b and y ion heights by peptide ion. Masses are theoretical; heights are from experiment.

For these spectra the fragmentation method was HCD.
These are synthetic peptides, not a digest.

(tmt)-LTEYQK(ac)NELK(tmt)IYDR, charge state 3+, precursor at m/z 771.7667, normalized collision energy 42
(175.119, 100)(y1) (290.146, 8)(y2) (343.254, 41)(b1) (444.302, 19)(b2)
(453.209, 12)(y3) (517.790, 2)(b6^2+) (518.821, 5)(y6^2+) (566.293, 10)(y4)
(573.345, 45)(b3) (583.343, 1)(y7^2+) (640.364, 1)(y8^2+) (725.417, 2)(y9^2+)
(736.408, 15)(b4) (864.466, 14)(b5) (870.978, 1)(y11^2+) (874.503, 1)(b10^2+)
(923.551, 3)(y5) (986.023, 1)(y13^2+) (1012.577, 1)(b12^2+) (1034.572, 3)(b6)
(1036.635, 3)(y6) (1070.091, 2)(b13^2+) (1165.678, 1)(y7) (1277.657, 3)(b8)
(1279.721, 4)(y8) (1390.742, 2)(b9) (1449.826, 1)(y9)

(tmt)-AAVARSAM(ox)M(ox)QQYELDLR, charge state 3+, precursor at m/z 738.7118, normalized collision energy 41
(175.119, 20)(y1) (288.203, 100)(y2) (301.207, 6)(b1) (349.729, 4)(b5^2+)
(372.244, 7)(b2) (403.230, 2)(y3) (428.764, 2)(b7^2+) (471.313, 9)(b3)
(502.281, 1)(b8^2+) (516.314, 3)(y4) (542.350, 6)(b4) (645.357, 2)(y5)
(808.420, 4)(y6) (936.479, 2)(y7) (1064.537, 2)(y8)

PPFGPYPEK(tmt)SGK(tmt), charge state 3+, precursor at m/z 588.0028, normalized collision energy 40
(195.113, 6)(b2) (342.181, 4)(b3) (376.276, 8)(y1) (399.203, 8)(b4)
(433.297, 7)(y2) (439.297, 14)(y4^2+) (503.818, 6)(y5^2+) (520.329, 15)(y3)
(552.345, 100)(y6^2+) (633.877, 16)(y7^2+) (659.319, 1)(b6) (682.403, 19)(y8^2+)
(710.914, 38)(y9^2+) (784.448, 18)(y10^2+) (832.974, 5)(y11^2+) (877.587, 4)(y4)
(1006.630, 3)(y5) (1103.682, 16)(y6)

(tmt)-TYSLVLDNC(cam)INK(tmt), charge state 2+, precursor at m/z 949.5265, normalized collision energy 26
(331.218, 32)(b1) (376.276, 32)(y1) (490.319, 34)(y2) (494.281, 29)(b2)
(581.313, 29)(b3) (603.403, 14)(y3) (694.397, 51)(b4) (763.433, 14)(y4)
(793.466, 79)(b5) (877.476, 100)(y5) (906.550, 41)(b6) (992.503, 51)(y6)
(1021.577, 83)(b7) (1105.587, 71)(y7) (1135.620, 9)(b8) (1204.656, 38)(y8)
(1295.650, 9)(b9) (1317.740, 15)(y9) (1404.772, 20)(y10) (1408.734, 11)(b10)
(1522.777, 11)(b11) (1567.835, 13)(y11)

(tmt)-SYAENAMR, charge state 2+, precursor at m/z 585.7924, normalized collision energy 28
(175.119, 100)(y1) (317.202, 27)(b1) (480.266, 18)(b2) (491.239, 45)(y4)
(551.303, 27)(b3) (680.345, 55)(b4) (691.319, 18)(y6) (794.388, 64)(b5)
(854.383, 27)(y7) (865.425, 82)(b6) (996.466, 36)(b7)

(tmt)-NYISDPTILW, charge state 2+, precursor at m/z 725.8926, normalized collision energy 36
(205.097, 17)(y1) (318.181, 12)(y2) (344.213, 7)(b1) (507.276, 21)(b2)
(620.361, 19)(b3) (707.393, 12)(b4) (822.419, 100)(b5) (919.472, 3)(b6)
(1020.520, 39)(b7) (1133.604, 6)(b8)

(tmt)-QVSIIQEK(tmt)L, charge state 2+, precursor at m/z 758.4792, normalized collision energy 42
(132.102, 21)(y1) (358.229, 100)(b1) (457.297, 43)(b2) (489.360, 68)(y2)
(544.329, 54)(b3) (618.402, 16)(y3) (657.413, 34)(b4) (692.932, 5)(b8^2+)
(746.461, 26)(y4) (770.497, 23)(b5) (859.545, 13)(y5) (898.556, 8)(b6)
(972.629, 5)(y6) (1027.599, 8)(b7) (1059.661, 6)(y7) (1158.729, 5)(y8)

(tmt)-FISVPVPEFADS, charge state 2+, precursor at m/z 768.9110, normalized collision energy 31
(221.077, 7)(y2) (292.114, 2)(y3) (377.239, 5)(b1) (439.182, 8)(y4)
(490.323, 9)(b2) (577.355, 18)(b3) (665.278, 40)(y6) (676.423, 66)(b4)
(773.476, 11)(b5) (861.399, 3)(y8) (872.544, 100)(b6) (1098.640, 12)(b8)
(1245.708, 2)(b9)

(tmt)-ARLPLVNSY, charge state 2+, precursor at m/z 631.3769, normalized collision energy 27
(182.081, 11)(y1) (269.113, 28)(y2) (301.207, 3)(b1) (383.156, 14)(y3)
(390.768, 13)(b5^2+) (440.303, 32)(b6^2+) (457.308, 11)(b2) (497.324, 75)(b7^2+)
(540.840, 100)(b8^2+) (570.393, 12)(b3) (692.361, 20)(y6) (780.529, 16)(b5)
(805.445, 4)(y7) (879.598, 49)(b6) (961.547, 4)(y8) (993.641, 35)(b7)
(1080.673, 5)(b8)